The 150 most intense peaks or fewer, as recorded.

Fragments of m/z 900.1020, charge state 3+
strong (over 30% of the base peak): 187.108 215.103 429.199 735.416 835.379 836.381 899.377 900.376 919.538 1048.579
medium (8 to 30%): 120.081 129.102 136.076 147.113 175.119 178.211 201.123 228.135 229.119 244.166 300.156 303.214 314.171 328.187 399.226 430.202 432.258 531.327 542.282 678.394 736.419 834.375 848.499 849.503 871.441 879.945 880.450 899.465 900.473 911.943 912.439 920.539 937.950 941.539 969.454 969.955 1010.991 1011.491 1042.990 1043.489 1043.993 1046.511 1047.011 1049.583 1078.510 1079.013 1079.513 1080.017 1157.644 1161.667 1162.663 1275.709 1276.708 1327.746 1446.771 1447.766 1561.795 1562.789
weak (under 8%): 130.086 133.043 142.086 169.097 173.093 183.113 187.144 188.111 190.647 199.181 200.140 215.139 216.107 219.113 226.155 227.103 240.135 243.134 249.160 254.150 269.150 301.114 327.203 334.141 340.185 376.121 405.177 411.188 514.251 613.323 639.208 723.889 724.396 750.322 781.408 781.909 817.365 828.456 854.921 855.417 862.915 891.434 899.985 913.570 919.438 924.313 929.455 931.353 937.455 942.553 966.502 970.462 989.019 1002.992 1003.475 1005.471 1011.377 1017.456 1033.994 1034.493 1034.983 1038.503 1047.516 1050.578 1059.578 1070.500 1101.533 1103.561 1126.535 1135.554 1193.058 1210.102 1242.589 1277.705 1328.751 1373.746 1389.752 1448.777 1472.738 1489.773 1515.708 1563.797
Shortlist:
#1 DVVDIAFDNM(+15.99)DGNNLEALGFVEKR selected as M+1 - 90%
Monoisotopic mass: 2696.2752 Da
Peak assignments:
- 120.081: immonium F
- 175.119: y(1)
- 187.108: a(2)
- 188.111: a(2) 13C
- 200.140: NL-CO internal
- 201.123: DI-CO internal
- 215.103: b(2)
- 215.139: LE-CO internal
- 216.107: b(2) 13C
- 219.113: AF internal
- 228.135: NL internal
- 229.119: DI internal
- 243.134: LE internal
- 300.156: DIA internal
- 303.214: y(2)
- 314.171: b(3)
- 328.187: VDI internal
- 334.141: AFD internal
- 399.226: VDIA internal
- 411.188: b(4)-H2O
- 429.199: b(4)
- 430.202: b(4) 13C
- 432.258: y(3)
- 531.327: y(4)
- 542.282: b(5)
- 613.323: b(6)
- 678.394: y(5)
- 723.889: y(13)^2
- 724.396: y(13)^2 13C
- 735.416: y(6)
- 736.419: y(6) 13C
- 781.408: y(14)^2
- 781.909: y(14)^2 13C
- 848.499: y(7)
- 849.503: y(7) 13C
- 854.921: y(15)^2
- 855.417: y(15)^2 13C
- 879.945: y(16)-CH4SO^2
- 880.450: y(16)-CH4SO^2 13C
- 911.943: y(16)^2
- 912.439: y(16)^2 13C
- 919.538: y(8)
- 920.539: y(8) 13C
- 937.455: y(17)-CH4SO^2
- 937.950: y(17)-CH4SO^2 13C
- 969.454: y(17)^2
- 969.955: y(17)^2 13C
- 970.462: y(17)^2 13C2
- 1010.991: y(18)-CH4SO^2
- 1011.491: y(18)-CH4SO^2 13C
- 1033.994: y(18)-H2O^2
- 1034.493: y(18)-H2O^2 13C
- 1034.983: y(18)-H2O^2 13C2
- 1042.990: y(18)^2
- 1043.489: y(18)^2 13C
- 1043.993: y(18)^2 13C2
- 1046.511: y(19)-CH4SO^2
- 1047.011: y(19)-CH4SO^2 13C
- 1047.516: y(19)-CH4SO^2 13C2
- 1048.579: y(9)
- 1049.583: y(9) 13C
- 1050.578: y(9) 13C2
- 1078.510: y(19)^2
- 1079.013: y(19)^2 13C
- 1079.513: y(19)^2 13C2
- 1080.017: y(19)^2 13C3
- 1126.535: y(20)-NH3^2
- 1161.667: y(10)
- 1162.663: y(10) 13C
- 1275.709: y(11)
- 1276.708: y(11) 13C
- 1277.705: y(11) 13C2
- 1389.752: y(12)
- 1446.771: y(13)
- 1447.766: y(13) 13C
- 1448.777: y(13) 13C2
- 1561.795: y(14)
- 1562.789: y(14) 13C
- 1563.797: y(14) 13C2

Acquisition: organism=Borreliella burgdorferi. Sample conditions: run type: fraction series; strain: B31-5A4; extract: total proteome, high pH reversed-phase fractionation; fraction: fraction 1.